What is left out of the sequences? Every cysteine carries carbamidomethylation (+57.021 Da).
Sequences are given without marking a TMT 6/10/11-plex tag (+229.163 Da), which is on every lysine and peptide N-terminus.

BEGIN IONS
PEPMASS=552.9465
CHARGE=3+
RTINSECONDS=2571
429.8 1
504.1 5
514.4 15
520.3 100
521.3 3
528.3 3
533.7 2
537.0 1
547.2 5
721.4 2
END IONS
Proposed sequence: TSS[+79.9663]LTHSEEK
ID confidence: 0.30
Runners-up: TS[+79.9663]SLTHSEEK 0.30; TSSLT[+79.9663]HSEEK 0.15; T[+79.9663]SSLTHSEEK 0.15
Localization is not certain.
Protein match: Ran-binding protein 3 (Ranbp3, Q9CT10) | Location: 56-65 | Taxon: Mus musculus | Precursor neutral mass: 1655.818 Da
Peak labels (first sequence):
m/z 520.3: prec-H3PO4³⁺
m/z 547.2: prec-H2O³⁺
m/z 721.4: y4

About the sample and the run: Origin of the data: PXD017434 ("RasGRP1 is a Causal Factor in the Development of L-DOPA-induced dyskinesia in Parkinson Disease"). In terms of species, the sample is from Mus musculus. The sample: material: striatum; treatment: L-DOPA; extract: phosphopeptide enrichment (Fe-NTA). Peptides were generated by digestion with trypsin. MS instrument: Orbitrap Fusion | fragmentation: CID. Fragment tolerance: 0.5 m/z.